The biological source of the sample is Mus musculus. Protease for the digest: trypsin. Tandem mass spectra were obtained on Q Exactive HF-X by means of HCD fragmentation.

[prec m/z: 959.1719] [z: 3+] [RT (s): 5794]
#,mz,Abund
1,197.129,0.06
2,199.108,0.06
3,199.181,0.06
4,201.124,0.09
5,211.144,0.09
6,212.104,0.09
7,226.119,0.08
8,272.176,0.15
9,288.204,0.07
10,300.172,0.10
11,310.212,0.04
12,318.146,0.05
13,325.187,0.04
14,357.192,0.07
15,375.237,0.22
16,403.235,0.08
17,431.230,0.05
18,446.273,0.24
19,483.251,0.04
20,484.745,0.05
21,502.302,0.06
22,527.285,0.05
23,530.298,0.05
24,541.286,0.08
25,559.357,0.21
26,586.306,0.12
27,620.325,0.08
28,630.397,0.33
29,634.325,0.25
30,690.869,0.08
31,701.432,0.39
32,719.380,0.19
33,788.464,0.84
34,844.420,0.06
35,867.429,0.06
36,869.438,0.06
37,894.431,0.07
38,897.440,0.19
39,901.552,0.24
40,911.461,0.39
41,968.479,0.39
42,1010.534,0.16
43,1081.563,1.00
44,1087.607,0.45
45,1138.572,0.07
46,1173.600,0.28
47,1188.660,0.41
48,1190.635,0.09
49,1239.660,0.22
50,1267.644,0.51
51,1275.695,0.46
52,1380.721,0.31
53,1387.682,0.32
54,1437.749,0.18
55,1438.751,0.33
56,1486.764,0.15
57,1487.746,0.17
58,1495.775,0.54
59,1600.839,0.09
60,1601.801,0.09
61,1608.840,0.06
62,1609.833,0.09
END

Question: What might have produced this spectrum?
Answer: TGVSSSHLQALWIGYSTEGLSAALASLR (secure)

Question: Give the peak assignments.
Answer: {"b11": 1081.563, "y8": 788.464, "y15": 1495.775, "b12": 1267.644, "y13": 1275.695, "y11": 1087.607, "y12": 1188.660, "b10": 968.479, "y7": 701.432, "y6": 630.397, "y14": 1438.751, "b13": 1380.721, "b12^2+": 634.325, "y9": 901.552, "y4": 446.273, "y3": 375.237, "y5": 559.357, "b9": 897.440, "b14^2+": 719.380, "b14": 1437.749, "int. LW-CO": 272.176, "int. LW": 300.172, "int. LS": 201.124, "b11^2+": 541.286, "b13^2+": 690.869, "y2": 288.204, "int. WIG": 357.192, "b16^2+": 844.420, "b10^2+": 484.745}

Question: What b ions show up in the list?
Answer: b9, b10, b11, b12, b13, b14 and b16.